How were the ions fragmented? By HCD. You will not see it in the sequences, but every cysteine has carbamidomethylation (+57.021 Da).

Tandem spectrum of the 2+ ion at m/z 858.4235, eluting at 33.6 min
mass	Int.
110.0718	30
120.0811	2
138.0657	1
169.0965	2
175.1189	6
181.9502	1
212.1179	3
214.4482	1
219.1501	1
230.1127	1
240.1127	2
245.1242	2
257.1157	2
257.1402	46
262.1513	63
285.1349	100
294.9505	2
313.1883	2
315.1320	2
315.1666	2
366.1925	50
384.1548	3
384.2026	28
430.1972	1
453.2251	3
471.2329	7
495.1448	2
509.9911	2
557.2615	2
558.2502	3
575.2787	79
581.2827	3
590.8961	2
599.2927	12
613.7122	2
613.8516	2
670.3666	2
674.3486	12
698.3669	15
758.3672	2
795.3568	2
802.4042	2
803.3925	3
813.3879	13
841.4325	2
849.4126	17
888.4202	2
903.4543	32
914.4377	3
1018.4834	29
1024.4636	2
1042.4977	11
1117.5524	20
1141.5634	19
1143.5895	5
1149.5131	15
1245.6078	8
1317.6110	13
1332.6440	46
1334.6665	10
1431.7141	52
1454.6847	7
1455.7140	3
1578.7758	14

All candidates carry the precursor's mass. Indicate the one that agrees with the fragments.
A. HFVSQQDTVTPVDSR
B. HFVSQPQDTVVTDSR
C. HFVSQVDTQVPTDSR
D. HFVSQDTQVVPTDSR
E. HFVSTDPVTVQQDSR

HFVSQVDTQVPTDSR, labeled C. For the b and y ions, the match counts are 14 for A, 12 for B, 22 for C, 16 for D and 10 for E.

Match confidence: confident, 99%
Assignments: 110.0718 (Imm-H); 120.0811 (Imm-F); 175.1189 (y1); 230.1127 (internal TQ); 245.1242 (y2-17); 257.1402 (a2); 262.1513 (y2); 285.1349 (b2); 315.1666 (internal VSQ); 366.1925 (b3-18); 384.2026 (b3); 453.2251 (b4-18); 471.2329 (b4); 557.2615 (y5-18); 558.2502 (y5-17); 575.2787 (y5); 581.2827 (b5-18); 599.2927 (b5); 670.3666 (a6); 674.3486 (y6); 698.3669 (b6); 802.4042 (y7); 813.3879 (b7); 849.4126 (p-18^2+); 903.4543 (y8); 914.4377 (b8); 1018.4834 (y9); 1042.4977 (b9); 1117.5524 (y10); 1141.5634 (b10); 1245.6078 (y11); 1332.6440 (y12); 1431.7141 (y13); 1454.6847 (b13); 1578.7758 (y14)